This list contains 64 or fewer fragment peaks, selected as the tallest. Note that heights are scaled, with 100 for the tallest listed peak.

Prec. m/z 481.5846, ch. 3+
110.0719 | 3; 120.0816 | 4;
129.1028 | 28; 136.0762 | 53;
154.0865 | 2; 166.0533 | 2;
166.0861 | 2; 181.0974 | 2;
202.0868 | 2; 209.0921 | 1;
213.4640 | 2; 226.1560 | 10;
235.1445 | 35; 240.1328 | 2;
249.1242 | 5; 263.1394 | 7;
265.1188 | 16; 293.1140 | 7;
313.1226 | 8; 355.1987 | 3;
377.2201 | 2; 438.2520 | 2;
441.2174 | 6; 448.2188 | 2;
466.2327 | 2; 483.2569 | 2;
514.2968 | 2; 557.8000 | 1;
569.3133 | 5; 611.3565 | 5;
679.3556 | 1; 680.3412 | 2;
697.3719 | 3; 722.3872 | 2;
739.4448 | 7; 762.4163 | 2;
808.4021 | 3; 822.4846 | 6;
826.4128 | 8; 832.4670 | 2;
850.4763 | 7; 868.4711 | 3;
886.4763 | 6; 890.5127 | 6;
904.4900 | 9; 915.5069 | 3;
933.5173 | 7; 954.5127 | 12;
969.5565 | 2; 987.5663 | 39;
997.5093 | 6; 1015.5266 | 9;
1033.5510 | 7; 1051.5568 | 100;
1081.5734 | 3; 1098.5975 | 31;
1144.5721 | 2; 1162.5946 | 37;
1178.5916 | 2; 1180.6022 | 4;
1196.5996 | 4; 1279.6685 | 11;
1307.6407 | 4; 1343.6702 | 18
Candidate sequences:
* VYEPKEQKKM(ox)F 99%
Elemental formula: C66H103N15O19S; Calculated monoisotopic mass: 1441.7275 Da; Explained intensity: 73%; Bond coverage: 10 of 10; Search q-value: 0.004
Identified fragments: F immonium at 120.08 | Y immonium at 136.08 | y1 at 166.09 | internal PK at 226.16 | a2 at 235.14 | y2-CH4SO at 249.12 | b2 at 263.14 | internal YE-CO at 265.12 | internal YE at 293.11 | y2 at 313.12 | internal EPK at 355.20 | y3-CH4SO at 377.22 | y3 at 441.22 | internal PKEQ at 483.26 | internal KEQK at 514.30 | y4 at 569.31 | internal PKEQK at 611.36 | y5-NH3 at 680.34 | y5 at 697.37 | internal PKEQKK at 739.44 | y6-CH4SO at 762.42 | y6-H2O at 808.40 | y6 at 826.41 | y7-CH4SO at 890.51 | y7 at 954.51 | y8-CH4SO at 987.57 | y8-H2O at 1033.55 | y8 at 1051.56 | y9-H2O at 1162.59 | y9 at 1180.60 | y10-CH4SO at 1279.67 | y10 at 1343.67

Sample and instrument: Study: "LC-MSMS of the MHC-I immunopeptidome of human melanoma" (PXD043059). Taxonomy: Homo sapiens. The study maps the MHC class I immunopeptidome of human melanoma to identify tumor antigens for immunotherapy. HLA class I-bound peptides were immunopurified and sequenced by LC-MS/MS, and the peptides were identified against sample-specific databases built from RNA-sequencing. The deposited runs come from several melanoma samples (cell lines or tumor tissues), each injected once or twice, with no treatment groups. Sample conditions: extract: MHC class I immunoprecipitated peptides. Digestion protocol: none (no protease). Measured on orbitrap.